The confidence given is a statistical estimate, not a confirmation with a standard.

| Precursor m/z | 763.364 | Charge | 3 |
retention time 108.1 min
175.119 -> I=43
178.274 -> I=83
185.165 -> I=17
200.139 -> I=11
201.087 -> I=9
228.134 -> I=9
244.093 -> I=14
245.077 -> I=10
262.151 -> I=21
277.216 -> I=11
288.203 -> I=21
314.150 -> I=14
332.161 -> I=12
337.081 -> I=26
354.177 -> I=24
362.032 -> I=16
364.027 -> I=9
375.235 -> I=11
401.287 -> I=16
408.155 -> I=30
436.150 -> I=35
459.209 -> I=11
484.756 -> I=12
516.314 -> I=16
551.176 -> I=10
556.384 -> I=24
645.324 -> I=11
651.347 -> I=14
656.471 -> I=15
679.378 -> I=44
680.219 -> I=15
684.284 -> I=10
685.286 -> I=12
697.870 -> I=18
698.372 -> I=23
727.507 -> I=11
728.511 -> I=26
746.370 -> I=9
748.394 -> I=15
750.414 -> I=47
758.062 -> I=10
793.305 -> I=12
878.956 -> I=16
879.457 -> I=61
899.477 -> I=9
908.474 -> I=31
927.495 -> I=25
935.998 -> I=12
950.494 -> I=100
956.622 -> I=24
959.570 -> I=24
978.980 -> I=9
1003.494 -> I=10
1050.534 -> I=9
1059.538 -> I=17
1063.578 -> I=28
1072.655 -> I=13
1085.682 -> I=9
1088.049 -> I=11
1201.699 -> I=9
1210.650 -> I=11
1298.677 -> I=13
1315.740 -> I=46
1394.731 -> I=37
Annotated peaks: y1 +R at 175.119 | y2 +L at 288.203 | y3 +L at 401.287 | y4 +D at 516.314 | y5 +Y at 679.378 | y6 +A at 750.414 | y7 +E at 879.457 | y8 +A at 950.494 | y9 +I at 1063.578 | y10 +F at 1210.650 | y12 +PS at 1394.731 | y12++ at 697.870 | y13++ +T at 748.394 | b3 +ANC(triox) at 337.081 | b4 +V at 436.150 | b5 +D at 551.176 | b6 +E at 680.219 | b7 +I at 793.305 | a4 at 408.155 | internal-AE at 201.087 | internal-DE at 245.077 | internal-PSF-H2O at 314.150 | internal-PSF at 332.161 | internal-DEIT at 459.209 | internal-PSFIAE at 645.324 | y12++ iso1 at 698.372
First choice: ANC(triox)VDEITPSFIAEAYDLLR
Conf.: strong, 85%
Molecular formula: C99H154N24O36S; Backbone bonds with an ion: 16 of 19; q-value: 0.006; Protein: DNA replication licensing factor MCM6 (MCM6, P53091); Protein positions: 813-832; Measured neutral mass: 2287.070 Da; Stretches of unproven order: A1-C3, P9-S10

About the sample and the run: Taxon: Saccharomyces cerevisiae. BS3-crosslinked complex, glycerol gradient purified, acetone precipitated, reduced, alkylated, LysC/trypsin digested, C18 StageTip desalted, Superdex 30 SEC fractionated; nanoLC-MS/MS on Orbitrap Fusion Lumos. The sample was digested using trypsin. Source instrument: Orbitrap Fusion Lumos.